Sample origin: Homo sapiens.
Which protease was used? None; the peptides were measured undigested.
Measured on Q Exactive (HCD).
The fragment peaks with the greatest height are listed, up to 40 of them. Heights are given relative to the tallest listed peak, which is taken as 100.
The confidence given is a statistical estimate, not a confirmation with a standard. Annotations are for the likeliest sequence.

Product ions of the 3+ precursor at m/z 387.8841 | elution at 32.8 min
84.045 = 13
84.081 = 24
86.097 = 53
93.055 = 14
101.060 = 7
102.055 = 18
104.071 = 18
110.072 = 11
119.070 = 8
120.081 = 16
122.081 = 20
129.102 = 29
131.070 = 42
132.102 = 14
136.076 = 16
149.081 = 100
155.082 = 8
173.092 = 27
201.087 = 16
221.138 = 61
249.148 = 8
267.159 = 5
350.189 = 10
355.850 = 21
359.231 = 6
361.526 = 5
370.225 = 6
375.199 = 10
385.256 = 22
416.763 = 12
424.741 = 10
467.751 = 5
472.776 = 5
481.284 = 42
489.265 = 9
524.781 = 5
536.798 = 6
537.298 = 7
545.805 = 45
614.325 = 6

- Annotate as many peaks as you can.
  132.102 = y1; 385.256 = y3; 416.763 = y6^2; 481.284 = y7^2; 545.805 = y8^2; 201.087 = b2; 614.325 = b5; 536.798 = y8-H2O^2; 173.092 = a2; 84.045 = immonium E-H2O; 84.081 = immonium K-NH3; 86.097 = immonium L/I; 102.055 = immonium E; 136.076 = immonium Y; 537.298 = y8-H2O^2 13C

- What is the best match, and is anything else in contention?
  AEERKYPRL
Est. probability: 0.99
Next best: nothing close

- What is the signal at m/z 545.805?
  Ion: y8^2. m/z: 545.805. Corresponds to the last 8 residues (EERKYPRL), charge 2+.

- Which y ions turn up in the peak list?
  y1, y3, y6, y7 and y8.